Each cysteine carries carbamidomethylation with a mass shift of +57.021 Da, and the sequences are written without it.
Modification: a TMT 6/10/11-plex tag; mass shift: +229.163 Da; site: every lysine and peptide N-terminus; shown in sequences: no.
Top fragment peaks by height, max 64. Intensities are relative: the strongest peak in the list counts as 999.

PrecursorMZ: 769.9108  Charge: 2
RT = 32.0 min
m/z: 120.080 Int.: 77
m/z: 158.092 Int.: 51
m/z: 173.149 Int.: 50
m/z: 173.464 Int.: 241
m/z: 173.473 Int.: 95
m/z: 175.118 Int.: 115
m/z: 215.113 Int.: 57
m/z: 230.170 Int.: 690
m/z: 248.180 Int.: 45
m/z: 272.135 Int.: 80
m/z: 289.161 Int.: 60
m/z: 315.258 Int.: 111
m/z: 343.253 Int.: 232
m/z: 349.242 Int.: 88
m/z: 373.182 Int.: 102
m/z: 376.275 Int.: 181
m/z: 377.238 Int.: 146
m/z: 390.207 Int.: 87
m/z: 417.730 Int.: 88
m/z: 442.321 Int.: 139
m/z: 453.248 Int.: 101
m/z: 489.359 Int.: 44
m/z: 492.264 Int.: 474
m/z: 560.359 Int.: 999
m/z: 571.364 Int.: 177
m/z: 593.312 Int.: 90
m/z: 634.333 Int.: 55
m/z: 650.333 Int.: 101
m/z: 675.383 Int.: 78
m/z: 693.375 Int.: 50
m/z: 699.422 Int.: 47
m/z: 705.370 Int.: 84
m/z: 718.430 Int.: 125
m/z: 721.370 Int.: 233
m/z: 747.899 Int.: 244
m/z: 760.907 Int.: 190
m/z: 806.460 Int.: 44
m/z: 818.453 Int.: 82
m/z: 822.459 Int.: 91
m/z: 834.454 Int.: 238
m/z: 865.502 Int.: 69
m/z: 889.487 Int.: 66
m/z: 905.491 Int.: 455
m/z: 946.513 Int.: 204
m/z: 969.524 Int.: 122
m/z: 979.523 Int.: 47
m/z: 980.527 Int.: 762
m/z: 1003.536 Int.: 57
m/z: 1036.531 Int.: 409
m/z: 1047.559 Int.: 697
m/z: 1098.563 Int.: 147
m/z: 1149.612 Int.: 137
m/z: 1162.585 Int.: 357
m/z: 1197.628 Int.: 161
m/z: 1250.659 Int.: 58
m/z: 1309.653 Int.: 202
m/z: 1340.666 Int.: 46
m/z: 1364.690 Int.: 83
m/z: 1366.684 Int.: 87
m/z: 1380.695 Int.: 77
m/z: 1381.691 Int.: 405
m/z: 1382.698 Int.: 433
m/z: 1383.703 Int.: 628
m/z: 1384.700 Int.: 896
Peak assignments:
175.12	y1 +R
289.16	y3 +GG
390.21	y4 +T
634.33	y6 +MI
705.37	y7 +A
818.45	y8 +L
889.49	y9 +A
946.51	y10 +G
1047.56	y11 +T
1162.59	y12 +D
377.24	b1 +F
492.26	b2 +D
593.31	b3 +T
650.33	b4 +G
721.37	b5 +A
834.45	b6 +L
905.49	b7 +A
1036.53	b8 +M
1149.61	b9 +I
1250.66	b10 +T
158.09	y1-NH3
215.11	y2-NH3
272.14	y3-NH3
373.18	y4-NH3
349.24	a1
693.38	a5
806.46	a6
760.91	precursor-H2O++
120.08	immonium F
230.17	cleaved tag
Best match: FDTGALAMITGGR, high, 99%
Modified residues: only the fixed ones | Monoisotopic mass: 1537.8126 Da | Mass error: -3.6 ppm | Cleavages seen: 11 of 12 | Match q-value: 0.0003 | Species: Chaetomium thermophilum
Looks chimeric with: IVEFFDPSK, 2+, precursor 770.44. Ions: y1 376.28, b2 442.32, y3 560.36, b3 571.36, y4 675.38, b4 718.43, y5 822.46, b5 865.50, y6 969.52, b6 980.53, y7 1098.56, y8 1197.63

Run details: The sample originates from Thermochaetoides thermophila. Experimental condition: strain: CGMCC 3.17990; material: mycelium; medium: CCM medium; time: 3 days growth; temperature: 30, 50 and 55 °C mixed in one TMT set; fraction: 7. The sample was digested using trypsin. Fragment spectra were generated by HCD and measured on Q Exactive Plus.